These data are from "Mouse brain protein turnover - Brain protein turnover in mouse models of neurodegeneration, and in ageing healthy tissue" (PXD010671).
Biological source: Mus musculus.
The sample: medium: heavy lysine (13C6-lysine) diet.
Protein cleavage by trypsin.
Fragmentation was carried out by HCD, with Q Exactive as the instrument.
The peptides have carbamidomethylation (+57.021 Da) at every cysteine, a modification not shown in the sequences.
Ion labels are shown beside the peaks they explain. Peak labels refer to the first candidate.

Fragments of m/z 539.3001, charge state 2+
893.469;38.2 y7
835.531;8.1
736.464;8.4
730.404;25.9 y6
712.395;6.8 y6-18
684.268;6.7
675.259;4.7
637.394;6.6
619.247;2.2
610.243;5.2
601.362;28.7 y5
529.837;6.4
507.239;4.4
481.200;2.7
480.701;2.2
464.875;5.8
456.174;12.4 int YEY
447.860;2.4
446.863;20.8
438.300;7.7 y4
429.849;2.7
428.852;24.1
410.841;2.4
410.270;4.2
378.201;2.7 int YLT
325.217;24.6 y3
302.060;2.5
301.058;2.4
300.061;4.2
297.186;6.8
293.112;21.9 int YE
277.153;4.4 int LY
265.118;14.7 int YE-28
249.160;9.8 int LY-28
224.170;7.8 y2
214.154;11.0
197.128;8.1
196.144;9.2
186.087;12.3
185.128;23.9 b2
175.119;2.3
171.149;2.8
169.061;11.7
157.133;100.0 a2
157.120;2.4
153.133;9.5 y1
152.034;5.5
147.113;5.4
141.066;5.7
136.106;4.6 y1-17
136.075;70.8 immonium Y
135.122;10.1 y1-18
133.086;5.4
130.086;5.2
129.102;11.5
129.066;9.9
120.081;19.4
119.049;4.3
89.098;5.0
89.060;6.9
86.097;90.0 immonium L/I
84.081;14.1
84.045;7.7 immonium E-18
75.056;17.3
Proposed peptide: ALYEYLTAK[Label:13C(6)]
Confidence in the match: confident
Mods: a heavy SILAC label on K9
Chemical formula: C45[13C]6H78N10O15
Explained intensity: 63%
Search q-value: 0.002
Protein: Leucine-rich PPR motif-containing protein, mitochondrial (Lrpprc, Q6PB66)
Residues whose order the peaks leave open: A1-L2